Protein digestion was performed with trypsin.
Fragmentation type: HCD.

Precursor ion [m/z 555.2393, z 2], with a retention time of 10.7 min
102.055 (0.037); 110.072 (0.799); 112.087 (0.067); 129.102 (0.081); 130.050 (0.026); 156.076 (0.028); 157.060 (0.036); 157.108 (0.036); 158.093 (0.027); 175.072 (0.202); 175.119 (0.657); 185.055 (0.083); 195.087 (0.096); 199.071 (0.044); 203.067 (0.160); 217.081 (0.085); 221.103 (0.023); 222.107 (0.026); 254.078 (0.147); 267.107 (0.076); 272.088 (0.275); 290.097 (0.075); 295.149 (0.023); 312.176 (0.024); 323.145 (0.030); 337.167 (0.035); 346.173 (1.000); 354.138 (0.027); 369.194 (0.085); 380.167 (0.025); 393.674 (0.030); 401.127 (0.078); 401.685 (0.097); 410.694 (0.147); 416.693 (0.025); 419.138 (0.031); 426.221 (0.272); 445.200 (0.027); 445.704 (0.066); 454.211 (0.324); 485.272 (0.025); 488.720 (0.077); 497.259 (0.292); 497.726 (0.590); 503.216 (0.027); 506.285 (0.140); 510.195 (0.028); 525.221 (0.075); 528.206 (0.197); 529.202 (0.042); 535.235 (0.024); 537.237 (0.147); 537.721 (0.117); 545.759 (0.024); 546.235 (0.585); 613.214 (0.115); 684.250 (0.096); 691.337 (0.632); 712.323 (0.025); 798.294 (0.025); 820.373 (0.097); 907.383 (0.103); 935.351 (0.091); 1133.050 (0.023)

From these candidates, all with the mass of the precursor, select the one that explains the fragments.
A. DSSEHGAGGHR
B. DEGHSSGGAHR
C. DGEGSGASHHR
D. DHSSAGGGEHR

Choice A (DSSEHGAGGHR). Ion matches (b and y): 18 for A, 7 for B, 5 for C and 5 for D.

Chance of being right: 0.99
Fragment ions: 102.055 -> imm. E, 110.072 -> imm. H, 112.087 -> imm. R-NH3, 157.108 -> y1-H2O, 158.093 -> y1-NH3, 175.072 -> a2, 175.119 -> y1, 185.055 -> b2-H2O, 195.087 -> int(HG), 199.071 -> int(SE-H2O), 203.067 -> b2, 217.081 -> int(SE), 267.107 -> int(EH), 272.088 -> b3-H2O, 290.097 -> b3, 295.149 -> y2-NH3, 312.176 -> y2, 323.145 -> int(HGAG), 346.173 -> y7^2, 354.138 -> int(SEH), 369.194 -> y3, 401.127 -> b4-H2O, 401.685 -> y8-H2O^2, 410.694 -> y8^2, 419.138 -> b4, 426.221 -> y4, 445.200 -> y9-H2O^2, 445.704 -> y9-NH3^2, 454.211 -> y9^2, 488.720 -> y10-H2O^2, 497.259 -> y5, 497.726 -> y10^2, 546.235 -> precursor-H2O^2, 613.214 -> b6, 684.250 -> b7, 691.337 -> y7, 798.294 -> b9, 820.373 -> y8, 935.351 -> b10